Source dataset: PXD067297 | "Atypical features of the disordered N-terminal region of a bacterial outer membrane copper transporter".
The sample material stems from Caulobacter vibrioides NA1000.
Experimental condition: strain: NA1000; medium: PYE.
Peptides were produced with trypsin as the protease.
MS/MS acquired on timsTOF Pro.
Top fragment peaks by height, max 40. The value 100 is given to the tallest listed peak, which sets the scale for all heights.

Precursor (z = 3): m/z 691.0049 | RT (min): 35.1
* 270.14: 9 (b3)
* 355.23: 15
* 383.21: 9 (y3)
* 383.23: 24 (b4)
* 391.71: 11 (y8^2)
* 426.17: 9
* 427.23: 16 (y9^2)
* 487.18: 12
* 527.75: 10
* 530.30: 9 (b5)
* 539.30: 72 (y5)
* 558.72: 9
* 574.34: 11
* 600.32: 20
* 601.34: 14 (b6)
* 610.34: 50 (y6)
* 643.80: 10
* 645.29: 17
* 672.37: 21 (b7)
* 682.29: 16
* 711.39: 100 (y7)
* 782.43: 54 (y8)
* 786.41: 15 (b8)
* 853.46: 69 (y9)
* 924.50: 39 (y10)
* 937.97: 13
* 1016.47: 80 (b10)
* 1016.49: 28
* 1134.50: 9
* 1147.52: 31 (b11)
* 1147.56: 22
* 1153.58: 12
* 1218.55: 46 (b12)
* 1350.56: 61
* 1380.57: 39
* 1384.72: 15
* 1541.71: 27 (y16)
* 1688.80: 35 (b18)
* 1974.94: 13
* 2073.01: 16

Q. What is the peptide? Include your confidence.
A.
1) PTAIFAANDDMAAATAGVAHR (0.99)

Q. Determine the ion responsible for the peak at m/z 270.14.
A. The signal at m/z 270.14 corresponds to b3, namely the first 3 residues (PTA), charge 1+.

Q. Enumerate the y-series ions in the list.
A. y3, y5, y6, y7, y8, y9, y10 and y16.